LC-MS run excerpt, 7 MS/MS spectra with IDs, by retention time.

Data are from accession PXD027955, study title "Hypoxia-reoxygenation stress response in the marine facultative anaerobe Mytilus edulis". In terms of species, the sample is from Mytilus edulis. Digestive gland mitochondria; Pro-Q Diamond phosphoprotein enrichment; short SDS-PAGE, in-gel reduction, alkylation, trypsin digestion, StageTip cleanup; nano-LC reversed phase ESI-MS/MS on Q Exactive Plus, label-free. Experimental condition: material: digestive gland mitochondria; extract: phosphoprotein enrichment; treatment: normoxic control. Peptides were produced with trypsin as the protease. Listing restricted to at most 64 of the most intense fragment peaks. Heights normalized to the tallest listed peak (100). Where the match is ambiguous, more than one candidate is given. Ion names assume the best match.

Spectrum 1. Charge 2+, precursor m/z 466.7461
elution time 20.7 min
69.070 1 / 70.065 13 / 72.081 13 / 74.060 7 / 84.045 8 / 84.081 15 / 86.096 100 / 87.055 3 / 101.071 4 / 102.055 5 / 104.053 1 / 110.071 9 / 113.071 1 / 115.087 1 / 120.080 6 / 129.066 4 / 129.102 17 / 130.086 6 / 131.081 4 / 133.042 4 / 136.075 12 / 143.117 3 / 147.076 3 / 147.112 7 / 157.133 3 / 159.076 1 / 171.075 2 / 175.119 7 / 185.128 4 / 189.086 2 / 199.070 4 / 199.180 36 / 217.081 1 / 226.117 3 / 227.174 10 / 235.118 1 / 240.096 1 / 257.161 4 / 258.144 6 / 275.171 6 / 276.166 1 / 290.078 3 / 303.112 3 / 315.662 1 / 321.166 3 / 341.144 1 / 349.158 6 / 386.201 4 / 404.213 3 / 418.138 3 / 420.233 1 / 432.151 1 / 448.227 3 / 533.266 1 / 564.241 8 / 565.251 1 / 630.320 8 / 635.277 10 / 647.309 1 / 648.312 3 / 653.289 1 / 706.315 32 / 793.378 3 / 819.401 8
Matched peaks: y1 +K at 147.112 | y2 +Q at 275.171 | y3 +E at 404.213 | y4 +C[Carbamidomethyl] at 564.241 | y5 +A at 635.277 | y6 +A at 706.315 | y7 +L at 819.401 | b2 +IL at 227.174 | y1-H2O at 129.102 | y1-NH3 at 130.086 | y2-H2O at 257.161 | y2-NH3 at 258.144 | y3-H2O at 386.201 | a2 at 199.180 | internal LA-CO at 157.133 | internal LA at 185.128 | internal C[Carbamidomethyl]E at 290.078 | internal AAC[Carbamidomethyl] at 303.112 | internal C[Carbamidomethyl]EQ at 418.138 | internal AAC[Carbamidomethyl]E at 432.151 | immonium E-H2O at 84.045 | immonium K-NH3 at 84.081 | immonium L/I at 86.096 | immonium Q at 101.071 | immonium E at 102.055 | immonium C(cam) at 133.042
Leading candidate: ILAAC[Carbamidomethyl]EQK
ID confidence: 0.99
Bonds covered: 7 of 7; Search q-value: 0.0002; Neutral mass: 931.478 Da

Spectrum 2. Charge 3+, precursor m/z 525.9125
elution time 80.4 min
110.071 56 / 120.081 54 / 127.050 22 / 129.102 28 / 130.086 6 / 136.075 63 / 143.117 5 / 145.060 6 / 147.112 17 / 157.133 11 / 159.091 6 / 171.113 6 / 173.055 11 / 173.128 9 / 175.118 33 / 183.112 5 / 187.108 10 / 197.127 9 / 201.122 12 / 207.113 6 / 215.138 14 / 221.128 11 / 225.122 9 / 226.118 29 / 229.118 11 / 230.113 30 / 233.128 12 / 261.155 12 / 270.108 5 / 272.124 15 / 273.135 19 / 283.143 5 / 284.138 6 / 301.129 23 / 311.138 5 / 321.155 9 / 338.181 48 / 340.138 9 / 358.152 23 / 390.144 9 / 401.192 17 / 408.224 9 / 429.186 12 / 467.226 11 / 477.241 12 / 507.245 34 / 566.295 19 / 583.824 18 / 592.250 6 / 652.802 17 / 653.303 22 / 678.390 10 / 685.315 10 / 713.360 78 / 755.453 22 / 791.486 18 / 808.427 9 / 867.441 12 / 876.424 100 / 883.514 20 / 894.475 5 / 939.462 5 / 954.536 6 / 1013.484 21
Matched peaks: y1 +R at 175.118 | y2 +Y at 338.181 | y3 +E at 467.226 | y4 +V at 566.295 | y5 +F at 713.360 | y6 +Y at 876.424 | y7 +H at 1013.484 | y7 2+ at 507.245 | y10 2+ +AGY at 652.802 | b2 +GD at 173.055 | b3 +V at 272.124 | y2-NH3 at 321.155 | a2 at 145.060 | internal VA-CO at 143.117 | internal VA at 171.113 | internal VE-CO at 201.122 | internal VE at 229.118 | internal YH-CO at 273.135 | internal YF-CO at 283.143 | internal YH at 301.129 | internal YF at 311.138 | internal GYH at 358.152 | internal AGYH at 429.186 | immonium H at 110.071 | immonium F at 120.081 | immonium Y at 136.075 | y10 2+ M+1 at 653.303
Leading candidate: GDVAGYHYFVEYR
ID confidence: 0.99
Bonds covered: 9 of 12; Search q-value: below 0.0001; Neutral mass: 1574.716 Da

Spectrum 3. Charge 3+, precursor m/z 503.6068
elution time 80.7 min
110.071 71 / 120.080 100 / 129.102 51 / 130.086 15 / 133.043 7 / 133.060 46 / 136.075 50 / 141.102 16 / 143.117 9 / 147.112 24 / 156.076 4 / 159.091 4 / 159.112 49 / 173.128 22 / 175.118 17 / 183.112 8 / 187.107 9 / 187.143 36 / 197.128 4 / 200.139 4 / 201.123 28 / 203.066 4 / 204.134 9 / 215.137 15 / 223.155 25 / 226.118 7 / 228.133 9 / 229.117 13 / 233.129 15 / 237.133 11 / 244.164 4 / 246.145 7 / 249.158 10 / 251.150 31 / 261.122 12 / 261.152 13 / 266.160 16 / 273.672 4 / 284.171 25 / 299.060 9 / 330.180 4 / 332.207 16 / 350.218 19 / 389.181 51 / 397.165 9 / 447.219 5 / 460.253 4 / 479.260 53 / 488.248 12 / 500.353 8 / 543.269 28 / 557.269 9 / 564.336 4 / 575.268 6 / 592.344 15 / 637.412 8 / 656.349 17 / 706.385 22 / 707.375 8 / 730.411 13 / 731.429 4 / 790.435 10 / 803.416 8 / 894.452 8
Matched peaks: y1 +K at 147.112 | y2 +H at 284.171 | y4 +C[Carbamidomethyl]V at 543.269 | y5 +L at 656.349 | y6 +F at 803.416 | b2 +HL at 251.150 | b3 +V at 350.218 | b4 +E at 479.260 | b5 +I at 592.344 | b6 +N at 706.385 | y1-H2O at 129.102 | y1-NH3 at 130.086 | y2-H2O at 266.160 | b3-H2O at 332.207 | a2 at 223.155 | internal IN-CO at 200.139 | internal VE-CO at 201.123 | internal IN at 228.133 | internal VE at 229.117 | internal VH at 237.133 | internal C[Carbamidomethyl]VH at 397.165 | immonium H at 110.071 | immonium F at 120.080 | immonium C(cam) at 133.043
Leading candidate: HLVEINFLC[Carbamidomethyl]VHK
ID confidence: 0.99
Bonds covered: 9 of 11; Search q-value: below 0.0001; Neutral mass: 1507.799 Da

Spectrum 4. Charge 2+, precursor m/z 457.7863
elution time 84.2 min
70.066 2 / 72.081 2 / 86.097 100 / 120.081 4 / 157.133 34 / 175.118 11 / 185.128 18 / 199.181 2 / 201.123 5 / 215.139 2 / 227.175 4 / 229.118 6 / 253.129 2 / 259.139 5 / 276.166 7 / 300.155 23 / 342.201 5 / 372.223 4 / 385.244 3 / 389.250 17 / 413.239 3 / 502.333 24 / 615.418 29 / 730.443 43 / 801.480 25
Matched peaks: y1 +R at 175.118 | y2 +T at 276.166 | y3 +L at 389.250 | y4 +L at 502.333 | y5 +L at 615.418 | y6 +D at 730.443 | y7 +A at 801.480 | b2 +LA at 185.128 | b3 +D at 300.155 | b4 +L at 413.239 | y2-NH3 at 259.139 | y3-NH3 at 372.223 | a2 at 157.133 | a4 at 385.244 | internal LL-CO at 199.181 | internal DL-CO at 201.123 | internal LT at 215.139 | internal LL at 227.175 | internal DL at 229.118 | internal DLL at 342.201 | immonium L/I at 86.097
Leading candidate: LADLLLTR
ID confidence: 0.99
Bonds covered: 7 of 7; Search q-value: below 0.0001; Neutral mass: 913.558 Da

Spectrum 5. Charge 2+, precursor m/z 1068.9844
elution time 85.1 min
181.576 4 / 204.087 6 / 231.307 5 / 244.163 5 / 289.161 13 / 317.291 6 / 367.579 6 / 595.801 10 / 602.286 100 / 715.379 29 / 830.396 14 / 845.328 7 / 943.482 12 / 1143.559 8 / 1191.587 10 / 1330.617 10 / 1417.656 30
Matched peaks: y3 +GGR at 289.161 | y6 +PTD at 602.286 | y8 +DI at 830.396 | y9 +I at 943.482 | y13 at 1330.617 | y14 +S at 1417.656
Leading candidate: LEEAYNSGNDTIDIPTDGGR
ID confidence: 0.90
Bonds covered: 6 of 19; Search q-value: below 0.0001; Neutral mass: 2135.954 Da

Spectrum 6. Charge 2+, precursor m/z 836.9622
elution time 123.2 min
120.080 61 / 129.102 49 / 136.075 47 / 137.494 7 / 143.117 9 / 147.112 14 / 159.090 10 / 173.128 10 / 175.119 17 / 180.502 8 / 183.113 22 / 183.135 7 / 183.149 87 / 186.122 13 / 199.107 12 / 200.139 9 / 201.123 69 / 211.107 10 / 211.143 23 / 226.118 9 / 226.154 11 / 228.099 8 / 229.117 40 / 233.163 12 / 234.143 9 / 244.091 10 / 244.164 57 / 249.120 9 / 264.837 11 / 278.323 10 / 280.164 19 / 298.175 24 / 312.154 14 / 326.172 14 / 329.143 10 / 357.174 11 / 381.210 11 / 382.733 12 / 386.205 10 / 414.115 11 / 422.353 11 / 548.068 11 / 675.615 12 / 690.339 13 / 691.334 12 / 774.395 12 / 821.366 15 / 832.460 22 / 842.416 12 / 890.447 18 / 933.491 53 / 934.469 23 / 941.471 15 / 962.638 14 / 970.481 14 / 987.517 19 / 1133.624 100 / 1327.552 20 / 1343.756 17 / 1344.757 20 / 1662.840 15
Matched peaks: y1 +K at 147.112 | y2 +P at 244.164 | y7 at 832.460 | y8 +T at 933.491 | y10 +SI at 1133.624 | y12 +PI at 1343.756 | b2 +EV at 229.117 | y1-H2O at 129.102 | y2-H2O at 226.154 | b2-H2O at 211.107 | b3-H2O at 312.154 | a2 at 201.123 | internal VTP-H2O at 280.164 | internal VTP at 298.175 | internal DVN at 329.143 | immonium F at 120.080 | y12 M+1 at 1344.757
Leading candidate: EVTPISITFDVNIPK
ID confidence: 0.99
Bonds covered: 7 of 14; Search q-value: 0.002; Neutral mass: 1671.910 Da

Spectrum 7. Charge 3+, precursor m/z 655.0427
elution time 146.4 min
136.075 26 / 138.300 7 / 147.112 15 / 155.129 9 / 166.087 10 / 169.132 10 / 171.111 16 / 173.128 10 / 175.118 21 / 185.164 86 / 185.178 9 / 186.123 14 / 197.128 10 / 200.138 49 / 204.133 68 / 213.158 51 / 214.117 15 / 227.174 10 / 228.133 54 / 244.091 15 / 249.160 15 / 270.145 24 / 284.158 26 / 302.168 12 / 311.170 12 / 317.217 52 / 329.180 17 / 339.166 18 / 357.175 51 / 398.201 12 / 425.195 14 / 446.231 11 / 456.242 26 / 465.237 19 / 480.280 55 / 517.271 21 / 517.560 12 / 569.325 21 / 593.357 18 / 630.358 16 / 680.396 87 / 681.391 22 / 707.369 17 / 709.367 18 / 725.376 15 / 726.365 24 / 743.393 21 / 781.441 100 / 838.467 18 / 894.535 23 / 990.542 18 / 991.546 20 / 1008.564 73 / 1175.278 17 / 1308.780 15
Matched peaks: y1 +K at 147.112 | y2 +G at 204.133 | y3 +L at 317.217 | y4 +Y at 480.280 | y5 +L at 593.357 | y6 +S at 680.396 | y7 +T at 781.441 | y9 +NL at 1008.564 | b2 +VI at 213.158 | b4 +EN at 456.242 | b5 +I at 569.325 | b7 +SS at 743.393 | y2-H2O at 186.123 | y9-NH3 at 991.546 | b7-H2O at 725.376 | b7-NH3 at 726.365 | b8-H2O at 838.467 | a2 at 185.164 | internal LG at 171.111 | internal NI-CO at 200.138 | internal VN at 214.117 | internal NI at 228.133 | internal EN at 244.091 | internal LTS-H2O at 284.158 | internal LTS at 302.168 | internal NLT-H2O at 311.170 | internal NLT at 329.180 | internal IEN-H2O at 339.166 | internal IEN at 357.175 | immonium Y at 136.075
Leading candidate: VIENISSLVNLTSLYLGK
ID confidence: 0.99
Bonds covered: 12 of 17; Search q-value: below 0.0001; Neutral mass: 1962.106 Da